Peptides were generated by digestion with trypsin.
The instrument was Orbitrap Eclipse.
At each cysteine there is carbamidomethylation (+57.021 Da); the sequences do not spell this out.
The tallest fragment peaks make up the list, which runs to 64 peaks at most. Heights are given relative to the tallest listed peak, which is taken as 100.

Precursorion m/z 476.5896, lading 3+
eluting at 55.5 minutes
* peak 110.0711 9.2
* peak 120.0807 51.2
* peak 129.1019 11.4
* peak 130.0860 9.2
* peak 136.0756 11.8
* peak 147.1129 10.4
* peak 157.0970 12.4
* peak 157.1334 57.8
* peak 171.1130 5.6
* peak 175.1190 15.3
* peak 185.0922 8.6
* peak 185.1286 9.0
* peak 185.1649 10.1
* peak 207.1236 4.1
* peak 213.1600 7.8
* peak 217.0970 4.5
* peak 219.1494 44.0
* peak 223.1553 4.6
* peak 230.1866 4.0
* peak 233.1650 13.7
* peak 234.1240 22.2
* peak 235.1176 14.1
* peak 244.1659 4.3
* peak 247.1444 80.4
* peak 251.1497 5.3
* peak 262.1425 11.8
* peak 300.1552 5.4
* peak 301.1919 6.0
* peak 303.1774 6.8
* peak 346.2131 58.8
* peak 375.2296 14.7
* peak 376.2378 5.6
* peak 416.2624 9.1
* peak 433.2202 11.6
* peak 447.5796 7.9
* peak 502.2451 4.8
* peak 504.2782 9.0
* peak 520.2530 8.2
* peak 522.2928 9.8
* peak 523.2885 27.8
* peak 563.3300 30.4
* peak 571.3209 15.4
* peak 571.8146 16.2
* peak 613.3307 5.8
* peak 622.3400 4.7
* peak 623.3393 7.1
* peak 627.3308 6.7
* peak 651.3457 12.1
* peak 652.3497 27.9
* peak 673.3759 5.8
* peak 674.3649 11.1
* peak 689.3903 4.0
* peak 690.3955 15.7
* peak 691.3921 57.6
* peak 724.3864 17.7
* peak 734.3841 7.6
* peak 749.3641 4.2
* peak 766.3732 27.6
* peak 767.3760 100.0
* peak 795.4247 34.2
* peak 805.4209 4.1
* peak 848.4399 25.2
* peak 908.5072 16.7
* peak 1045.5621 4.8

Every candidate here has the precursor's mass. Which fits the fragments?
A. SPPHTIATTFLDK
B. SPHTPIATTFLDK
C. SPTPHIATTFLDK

C = SPTPHIATTFLDK. For the b and y ions, the match counts are 12 for A, 12 for B and 14 for C.

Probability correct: 99%
Fragment ions: 110.0711 = Imm-H, 120.0807 = Imm-F, 129.1019 = y(1)-H2O, 130.0860 = y(1)-NH3, 147.1129 = y(1), 157.0970 = a(2), 185.0922 = b(2), 262.1425 = y(2), 433.2202 = internal-PTPH, 447.5796 = y(12)³⁺, 502.2451 = b(5)-H2O, 504.2782 = y(4)-H2O, 520.2530 = b(5), 522.2928 = y(4), 523.2885 = y(9)²⁺, 571.8146 = y(10)²⁺, 613.3307 = y(11)-H2O²⁺, 622.3400 = y(11)²⁺, 623.3393 = y(5), 724.3864 = y(6), 795.4247 = y(7), 805.4209 = b(8), 908.5072 = y(8), 1045.5621 = y(9)